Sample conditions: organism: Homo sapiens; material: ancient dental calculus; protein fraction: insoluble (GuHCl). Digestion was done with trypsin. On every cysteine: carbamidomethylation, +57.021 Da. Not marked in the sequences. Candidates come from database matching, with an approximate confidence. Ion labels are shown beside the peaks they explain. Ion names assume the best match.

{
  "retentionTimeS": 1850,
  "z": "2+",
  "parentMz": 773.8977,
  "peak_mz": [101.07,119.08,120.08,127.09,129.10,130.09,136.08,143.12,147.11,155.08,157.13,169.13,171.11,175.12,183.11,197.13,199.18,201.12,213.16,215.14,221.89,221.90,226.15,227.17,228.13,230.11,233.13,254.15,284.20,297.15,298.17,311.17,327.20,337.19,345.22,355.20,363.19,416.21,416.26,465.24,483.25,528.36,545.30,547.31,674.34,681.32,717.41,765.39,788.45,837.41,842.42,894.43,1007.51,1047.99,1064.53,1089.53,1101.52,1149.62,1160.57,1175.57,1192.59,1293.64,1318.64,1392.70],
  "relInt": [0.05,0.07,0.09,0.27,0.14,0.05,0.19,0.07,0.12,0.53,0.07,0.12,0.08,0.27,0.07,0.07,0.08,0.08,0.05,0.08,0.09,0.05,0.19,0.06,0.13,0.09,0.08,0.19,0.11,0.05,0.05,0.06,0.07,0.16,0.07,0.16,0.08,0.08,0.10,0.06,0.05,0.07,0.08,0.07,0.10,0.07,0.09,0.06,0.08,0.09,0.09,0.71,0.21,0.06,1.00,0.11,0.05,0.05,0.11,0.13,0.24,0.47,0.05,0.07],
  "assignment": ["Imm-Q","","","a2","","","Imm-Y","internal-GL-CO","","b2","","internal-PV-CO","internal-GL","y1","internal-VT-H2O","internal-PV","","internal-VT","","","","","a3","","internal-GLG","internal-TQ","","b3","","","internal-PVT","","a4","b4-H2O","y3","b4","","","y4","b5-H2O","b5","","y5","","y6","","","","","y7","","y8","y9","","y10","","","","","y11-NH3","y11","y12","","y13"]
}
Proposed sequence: GPVTQGLGYEEAGIR
Estimated confidence: confident, 99%
Modifications: none | Monoisotopic mass: 1545.7787 Da | Share of listed intensity explained: 72% | Bond coverage: 12 of 14 | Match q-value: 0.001